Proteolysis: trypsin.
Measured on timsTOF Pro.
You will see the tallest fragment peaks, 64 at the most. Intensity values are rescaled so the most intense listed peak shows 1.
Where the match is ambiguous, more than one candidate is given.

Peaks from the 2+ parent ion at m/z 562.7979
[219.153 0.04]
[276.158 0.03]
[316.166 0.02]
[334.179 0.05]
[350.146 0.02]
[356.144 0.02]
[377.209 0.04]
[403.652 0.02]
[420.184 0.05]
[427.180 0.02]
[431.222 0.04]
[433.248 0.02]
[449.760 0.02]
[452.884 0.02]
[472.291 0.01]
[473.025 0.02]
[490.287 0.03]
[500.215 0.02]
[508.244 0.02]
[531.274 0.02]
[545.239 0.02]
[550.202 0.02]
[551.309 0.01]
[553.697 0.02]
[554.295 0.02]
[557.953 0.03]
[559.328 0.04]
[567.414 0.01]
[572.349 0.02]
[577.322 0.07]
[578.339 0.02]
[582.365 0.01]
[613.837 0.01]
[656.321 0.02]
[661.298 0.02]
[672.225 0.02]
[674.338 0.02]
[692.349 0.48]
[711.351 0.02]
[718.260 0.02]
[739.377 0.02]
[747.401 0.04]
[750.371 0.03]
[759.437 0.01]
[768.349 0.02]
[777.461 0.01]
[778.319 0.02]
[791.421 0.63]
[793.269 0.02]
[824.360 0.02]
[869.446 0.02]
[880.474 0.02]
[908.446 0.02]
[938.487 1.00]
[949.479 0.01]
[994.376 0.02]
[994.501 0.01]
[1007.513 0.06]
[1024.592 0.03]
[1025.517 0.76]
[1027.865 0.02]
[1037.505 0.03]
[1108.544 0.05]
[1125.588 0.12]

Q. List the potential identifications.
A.
* VSFVDSITEK [99%]

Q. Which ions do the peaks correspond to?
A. 938.49 is y8 | 1025.52 is y9 | 791.42 is y7 | 692.35 is y6 | 577.32 is y5 | 1007.51 is y9-H2O | 334.18 is b3 | 377.21 is y3 | 490.29 is y4 | 276.16 is y2 | 433.25 is b4 | 674.34 is y6-H2O | 316.17 is b3-H2O

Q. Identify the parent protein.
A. 1,3-beta-glucan synthase (L914_12095, W2N3C9), residues 1065 to 1074; the same sequence is also encoded elsewhere (other genes: 3).

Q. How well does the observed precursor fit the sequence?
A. Taking 562.7953 as the calculated m/z, the error equals +4.6 ppm.